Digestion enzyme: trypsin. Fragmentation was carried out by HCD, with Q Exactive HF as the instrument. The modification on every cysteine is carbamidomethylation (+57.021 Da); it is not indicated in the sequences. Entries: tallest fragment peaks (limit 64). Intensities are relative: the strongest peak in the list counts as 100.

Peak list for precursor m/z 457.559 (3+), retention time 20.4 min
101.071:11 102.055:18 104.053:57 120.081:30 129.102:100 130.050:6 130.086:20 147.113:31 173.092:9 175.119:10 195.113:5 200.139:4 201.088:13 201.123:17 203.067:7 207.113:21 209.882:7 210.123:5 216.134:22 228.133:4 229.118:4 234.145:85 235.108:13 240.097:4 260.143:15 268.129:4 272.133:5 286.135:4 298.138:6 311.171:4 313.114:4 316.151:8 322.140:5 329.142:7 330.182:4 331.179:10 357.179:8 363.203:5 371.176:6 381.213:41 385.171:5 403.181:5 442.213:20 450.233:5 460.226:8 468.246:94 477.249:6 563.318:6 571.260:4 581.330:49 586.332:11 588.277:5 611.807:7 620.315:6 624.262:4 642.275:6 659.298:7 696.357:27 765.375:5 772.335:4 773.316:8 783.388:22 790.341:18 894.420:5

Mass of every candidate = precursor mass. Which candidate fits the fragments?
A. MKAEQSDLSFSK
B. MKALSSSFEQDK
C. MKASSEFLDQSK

Candidate A.

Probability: 0.99
Assignments: {"Q immonium": 101.071, "E immonium": 102.055, "M immonium": 104.053, "F immonium": 120.081, "y1-H2O": 129.102, "y1-NH3": 130.086, "y1": 147.113, "AE-CO internal": 173.092, "KA internal": 200.139, "AE internal": 201.088, "LS internal": 201.123, "SD internal": 203.067, "SF-CO internal": 207.113, "y2-H2O": 216.134, "DL internal": 229.118, "y2": 234.145, "SF internal": 235.108, "b2": 260.143, "SDL-H2O internal": 298.138, "SDL internal": 316.151, "SFS internal": 322.140, "b3": 331.179, "y3-H2O": 363.203, "y3": 381.213, "SDLS internal": 403.181, "b4-H2O": 442.213, "y4-H2O": 450.233, "b4": 460.226, "y4": 468.246, "y5-H2O": 563.318, "b5-NH3": 571.260, "y5": 581.330, "b5": 588.277, "y11-NH3^2": 611.807, "y11^2": 620.315, "y6": 696.357, "y7-H2O": 765.375, "b7-H2O": 772.335, "b7-NH3": 773.316, "y7": 783.388, "b7": 790.341, "y8-NH3": 894.420}